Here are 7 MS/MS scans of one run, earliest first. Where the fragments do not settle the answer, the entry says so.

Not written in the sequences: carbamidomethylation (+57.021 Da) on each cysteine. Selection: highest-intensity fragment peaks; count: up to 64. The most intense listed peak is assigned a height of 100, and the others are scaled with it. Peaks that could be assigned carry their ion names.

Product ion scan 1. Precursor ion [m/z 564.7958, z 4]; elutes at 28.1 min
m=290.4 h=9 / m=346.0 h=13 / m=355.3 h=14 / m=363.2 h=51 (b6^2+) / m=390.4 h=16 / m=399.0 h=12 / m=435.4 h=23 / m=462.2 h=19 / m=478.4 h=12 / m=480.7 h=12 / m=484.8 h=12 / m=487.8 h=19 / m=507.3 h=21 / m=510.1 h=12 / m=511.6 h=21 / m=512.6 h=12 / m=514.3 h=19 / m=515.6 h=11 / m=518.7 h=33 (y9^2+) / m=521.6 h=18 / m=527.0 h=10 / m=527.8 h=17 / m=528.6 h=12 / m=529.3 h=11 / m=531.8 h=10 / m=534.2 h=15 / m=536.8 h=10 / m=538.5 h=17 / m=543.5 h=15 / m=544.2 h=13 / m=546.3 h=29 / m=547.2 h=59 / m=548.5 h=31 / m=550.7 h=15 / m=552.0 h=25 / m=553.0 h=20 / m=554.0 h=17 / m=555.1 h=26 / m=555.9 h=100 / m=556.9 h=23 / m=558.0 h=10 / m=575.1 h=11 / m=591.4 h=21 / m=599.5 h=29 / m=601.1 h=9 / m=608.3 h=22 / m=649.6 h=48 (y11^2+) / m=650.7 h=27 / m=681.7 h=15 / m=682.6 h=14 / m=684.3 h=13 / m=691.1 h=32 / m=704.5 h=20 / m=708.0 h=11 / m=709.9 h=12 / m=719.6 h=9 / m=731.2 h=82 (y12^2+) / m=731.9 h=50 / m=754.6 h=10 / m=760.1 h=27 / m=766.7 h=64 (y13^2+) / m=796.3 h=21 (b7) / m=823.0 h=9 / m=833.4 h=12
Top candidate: RNPDNQAYYVLGHKTPNIR
Estimated confidence: fair, 65%

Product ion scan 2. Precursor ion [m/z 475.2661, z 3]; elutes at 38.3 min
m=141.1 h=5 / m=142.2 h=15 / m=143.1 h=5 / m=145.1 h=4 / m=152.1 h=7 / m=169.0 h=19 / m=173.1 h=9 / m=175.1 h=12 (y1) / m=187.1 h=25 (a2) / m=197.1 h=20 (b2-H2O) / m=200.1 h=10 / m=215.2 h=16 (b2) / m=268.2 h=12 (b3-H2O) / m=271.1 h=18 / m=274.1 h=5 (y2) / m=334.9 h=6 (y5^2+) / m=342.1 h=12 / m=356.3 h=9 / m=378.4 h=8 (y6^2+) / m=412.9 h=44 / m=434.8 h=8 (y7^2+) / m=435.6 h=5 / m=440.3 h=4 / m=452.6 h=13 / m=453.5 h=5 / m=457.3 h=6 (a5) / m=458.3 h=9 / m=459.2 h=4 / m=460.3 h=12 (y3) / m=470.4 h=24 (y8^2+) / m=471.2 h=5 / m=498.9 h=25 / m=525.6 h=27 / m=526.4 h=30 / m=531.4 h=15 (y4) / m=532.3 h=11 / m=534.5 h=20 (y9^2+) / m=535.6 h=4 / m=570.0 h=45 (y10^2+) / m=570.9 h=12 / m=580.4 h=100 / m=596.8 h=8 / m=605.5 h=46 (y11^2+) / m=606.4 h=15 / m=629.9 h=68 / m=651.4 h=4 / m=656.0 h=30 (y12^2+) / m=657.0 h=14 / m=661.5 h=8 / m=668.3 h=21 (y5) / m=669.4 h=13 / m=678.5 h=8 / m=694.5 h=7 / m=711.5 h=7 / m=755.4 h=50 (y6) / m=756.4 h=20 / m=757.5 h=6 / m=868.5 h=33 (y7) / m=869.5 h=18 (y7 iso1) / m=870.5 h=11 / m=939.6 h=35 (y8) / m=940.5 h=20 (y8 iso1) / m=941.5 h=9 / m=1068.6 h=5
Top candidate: LTAAQALSHAWVR
Estimated confidence: firm, 99%
Chemical formula: C64H102N20O17; Matched intensity: 44%; Cleavages seen: 12 of 12; Order taken from the database: none

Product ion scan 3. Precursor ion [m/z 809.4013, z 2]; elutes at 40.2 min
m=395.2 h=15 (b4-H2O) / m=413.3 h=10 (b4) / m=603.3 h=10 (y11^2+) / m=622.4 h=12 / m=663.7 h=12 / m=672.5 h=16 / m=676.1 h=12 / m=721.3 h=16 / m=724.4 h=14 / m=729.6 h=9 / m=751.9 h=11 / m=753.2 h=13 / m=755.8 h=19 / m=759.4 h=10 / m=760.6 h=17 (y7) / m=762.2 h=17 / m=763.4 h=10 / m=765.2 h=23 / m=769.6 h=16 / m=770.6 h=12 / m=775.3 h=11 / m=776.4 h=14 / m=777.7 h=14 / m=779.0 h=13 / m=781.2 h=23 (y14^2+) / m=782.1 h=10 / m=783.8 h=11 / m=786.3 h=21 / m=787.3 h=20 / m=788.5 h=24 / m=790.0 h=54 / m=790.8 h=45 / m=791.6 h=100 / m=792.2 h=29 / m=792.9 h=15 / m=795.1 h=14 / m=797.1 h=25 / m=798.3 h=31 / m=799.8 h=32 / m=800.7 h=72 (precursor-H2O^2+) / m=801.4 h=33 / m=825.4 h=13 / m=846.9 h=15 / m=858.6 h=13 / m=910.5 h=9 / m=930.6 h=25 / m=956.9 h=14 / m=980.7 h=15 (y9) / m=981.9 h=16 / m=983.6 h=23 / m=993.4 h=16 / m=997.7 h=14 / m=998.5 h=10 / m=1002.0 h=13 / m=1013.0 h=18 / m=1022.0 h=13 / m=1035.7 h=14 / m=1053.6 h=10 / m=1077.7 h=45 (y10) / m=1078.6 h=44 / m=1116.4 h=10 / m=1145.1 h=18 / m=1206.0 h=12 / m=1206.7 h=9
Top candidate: GPEEQPGYWVVTGAK
Estimated confidence: good, 90%
Chemical formula: C74H108N18O23; Matched intensity: 16%; Cleavages seen: 5 of 14; Order taken from the database: P2-E4, G7-Y8, W9-K15

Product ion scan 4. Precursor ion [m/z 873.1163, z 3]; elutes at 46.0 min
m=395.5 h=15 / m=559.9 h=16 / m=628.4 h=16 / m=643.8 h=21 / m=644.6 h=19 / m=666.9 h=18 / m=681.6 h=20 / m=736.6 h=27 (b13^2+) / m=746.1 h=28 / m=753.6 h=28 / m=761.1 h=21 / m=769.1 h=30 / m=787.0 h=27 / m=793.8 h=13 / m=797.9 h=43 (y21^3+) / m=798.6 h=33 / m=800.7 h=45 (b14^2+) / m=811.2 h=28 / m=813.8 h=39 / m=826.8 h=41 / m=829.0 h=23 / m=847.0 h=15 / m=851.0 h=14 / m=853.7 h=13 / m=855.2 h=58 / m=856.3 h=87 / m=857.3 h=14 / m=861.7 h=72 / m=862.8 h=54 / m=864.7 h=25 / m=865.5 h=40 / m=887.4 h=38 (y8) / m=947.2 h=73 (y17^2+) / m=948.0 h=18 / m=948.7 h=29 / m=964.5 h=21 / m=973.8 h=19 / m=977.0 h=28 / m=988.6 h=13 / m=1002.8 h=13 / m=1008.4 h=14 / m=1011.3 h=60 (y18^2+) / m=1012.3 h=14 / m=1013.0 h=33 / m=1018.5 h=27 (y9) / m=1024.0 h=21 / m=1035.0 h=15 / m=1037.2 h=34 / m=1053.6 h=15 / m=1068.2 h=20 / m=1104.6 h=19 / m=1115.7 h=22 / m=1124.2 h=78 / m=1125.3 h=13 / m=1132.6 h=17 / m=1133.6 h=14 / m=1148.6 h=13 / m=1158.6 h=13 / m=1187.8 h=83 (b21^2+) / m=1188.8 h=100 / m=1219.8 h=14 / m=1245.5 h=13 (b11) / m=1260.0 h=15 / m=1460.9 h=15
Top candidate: ILQELQPHDGNILQMDESALQPK
Estimated confidence: good, 90%
Chemical formula: C113H185N31O38S; Matched intensity: 22%; Cleavages seen: 8 of 22; Order taken from the database: Q3-L5, P7-N11, D16-Q21, P22-K23

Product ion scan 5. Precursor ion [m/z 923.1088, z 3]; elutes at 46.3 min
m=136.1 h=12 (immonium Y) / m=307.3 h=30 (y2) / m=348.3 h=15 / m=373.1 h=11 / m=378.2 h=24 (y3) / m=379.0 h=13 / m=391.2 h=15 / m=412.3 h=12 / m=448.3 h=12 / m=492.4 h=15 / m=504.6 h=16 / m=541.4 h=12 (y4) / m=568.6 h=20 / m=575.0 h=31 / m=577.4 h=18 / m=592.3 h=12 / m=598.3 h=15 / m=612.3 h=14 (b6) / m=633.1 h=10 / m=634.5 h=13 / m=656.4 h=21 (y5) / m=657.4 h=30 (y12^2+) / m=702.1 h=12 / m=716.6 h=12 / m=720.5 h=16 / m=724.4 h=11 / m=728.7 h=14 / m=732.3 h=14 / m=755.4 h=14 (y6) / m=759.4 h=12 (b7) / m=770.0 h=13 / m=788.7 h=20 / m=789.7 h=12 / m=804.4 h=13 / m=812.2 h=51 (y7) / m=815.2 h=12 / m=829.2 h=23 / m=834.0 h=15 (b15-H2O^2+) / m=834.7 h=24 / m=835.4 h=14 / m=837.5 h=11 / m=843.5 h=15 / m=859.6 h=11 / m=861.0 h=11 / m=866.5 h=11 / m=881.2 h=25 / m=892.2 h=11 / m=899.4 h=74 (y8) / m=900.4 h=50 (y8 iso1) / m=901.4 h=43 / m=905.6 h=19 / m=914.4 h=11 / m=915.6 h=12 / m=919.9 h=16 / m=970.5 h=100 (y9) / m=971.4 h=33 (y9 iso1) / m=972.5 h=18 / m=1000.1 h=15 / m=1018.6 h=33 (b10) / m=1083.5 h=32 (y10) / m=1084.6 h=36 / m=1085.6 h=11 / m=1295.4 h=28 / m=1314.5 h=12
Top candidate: KLGQGQFGTTYLCTEIASGVDYACK
Estimated confidence: firm, 99%
Chemical formula: C120H187N31O40S2; Matched intensity: 42%; Cleavages seen: 13 of 24; Order taken from the database: K1-Q6, G8-T10, Y11-C13, T14-E15, C24-K25

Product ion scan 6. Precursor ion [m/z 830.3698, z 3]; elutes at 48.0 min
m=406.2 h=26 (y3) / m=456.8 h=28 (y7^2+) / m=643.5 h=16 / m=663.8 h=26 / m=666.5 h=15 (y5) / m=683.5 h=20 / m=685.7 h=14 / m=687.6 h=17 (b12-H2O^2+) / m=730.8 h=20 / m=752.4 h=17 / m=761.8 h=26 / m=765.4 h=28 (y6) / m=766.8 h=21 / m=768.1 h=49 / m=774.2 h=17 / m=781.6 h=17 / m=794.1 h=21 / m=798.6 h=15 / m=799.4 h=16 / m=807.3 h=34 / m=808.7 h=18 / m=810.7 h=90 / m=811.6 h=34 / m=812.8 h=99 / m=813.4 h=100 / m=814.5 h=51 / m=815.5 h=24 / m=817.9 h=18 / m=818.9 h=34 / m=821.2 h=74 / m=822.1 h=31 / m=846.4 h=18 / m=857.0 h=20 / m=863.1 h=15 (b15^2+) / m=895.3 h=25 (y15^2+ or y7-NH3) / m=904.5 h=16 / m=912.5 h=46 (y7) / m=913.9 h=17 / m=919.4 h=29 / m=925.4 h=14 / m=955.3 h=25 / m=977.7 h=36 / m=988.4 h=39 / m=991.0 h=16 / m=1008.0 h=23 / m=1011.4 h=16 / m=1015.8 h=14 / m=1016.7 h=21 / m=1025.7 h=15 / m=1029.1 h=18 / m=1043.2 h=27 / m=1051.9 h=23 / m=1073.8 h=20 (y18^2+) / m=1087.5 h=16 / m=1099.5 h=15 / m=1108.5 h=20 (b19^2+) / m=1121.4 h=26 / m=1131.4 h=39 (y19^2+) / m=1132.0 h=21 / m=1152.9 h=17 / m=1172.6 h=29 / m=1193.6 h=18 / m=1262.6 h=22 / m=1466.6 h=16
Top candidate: EVDQNNDGKIDYGEFVEMMQK
Estimated confidence: good, 90%
Chemical formula: C105H161N27O39S2; Matched intensity: 16%; Cleavages seen: 7 of 20; Order taken from the database: E1-V2, Q4-E14, E17-M18, Q20-K21

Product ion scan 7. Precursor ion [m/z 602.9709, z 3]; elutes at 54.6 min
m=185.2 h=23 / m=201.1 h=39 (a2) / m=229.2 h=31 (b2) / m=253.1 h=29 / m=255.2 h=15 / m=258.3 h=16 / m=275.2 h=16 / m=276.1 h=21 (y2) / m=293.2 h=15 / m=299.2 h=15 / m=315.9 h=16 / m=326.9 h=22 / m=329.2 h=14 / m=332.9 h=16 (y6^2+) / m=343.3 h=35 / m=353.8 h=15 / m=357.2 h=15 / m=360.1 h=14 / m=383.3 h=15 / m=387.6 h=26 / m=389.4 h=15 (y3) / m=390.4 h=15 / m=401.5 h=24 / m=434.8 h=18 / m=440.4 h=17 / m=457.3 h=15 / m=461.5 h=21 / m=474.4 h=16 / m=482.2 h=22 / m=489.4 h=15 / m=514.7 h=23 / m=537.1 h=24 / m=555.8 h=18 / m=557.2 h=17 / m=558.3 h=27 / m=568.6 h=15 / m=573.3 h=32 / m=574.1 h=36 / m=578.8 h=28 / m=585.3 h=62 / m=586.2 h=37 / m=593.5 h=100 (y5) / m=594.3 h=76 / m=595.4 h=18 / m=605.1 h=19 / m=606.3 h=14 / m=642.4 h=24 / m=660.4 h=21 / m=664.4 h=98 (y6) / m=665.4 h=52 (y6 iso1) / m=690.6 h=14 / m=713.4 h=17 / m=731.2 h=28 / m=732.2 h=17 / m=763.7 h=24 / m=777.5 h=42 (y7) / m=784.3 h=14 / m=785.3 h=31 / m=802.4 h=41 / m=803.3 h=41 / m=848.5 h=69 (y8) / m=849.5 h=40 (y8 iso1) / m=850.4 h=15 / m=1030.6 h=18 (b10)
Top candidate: EVPSSWDSAALAGFIEK
Estimated confidence: good, 90%
Chemical formula: C82H123N19O27; Matched intensity: 31%; Cleavages seen: 7 of 16; Order taken from the database: E1-V2, P3-A9, G13-F14, E16-K17

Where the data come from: The sample analysed here came from Arabidopsis thaliana. The sample: extract: anti-GFP immunoprecipitation. The protease here was trypsin. Measurements were performed with Orbitrap Fusion as the instrument. Fragment m/z values are accurate only to about 0.5.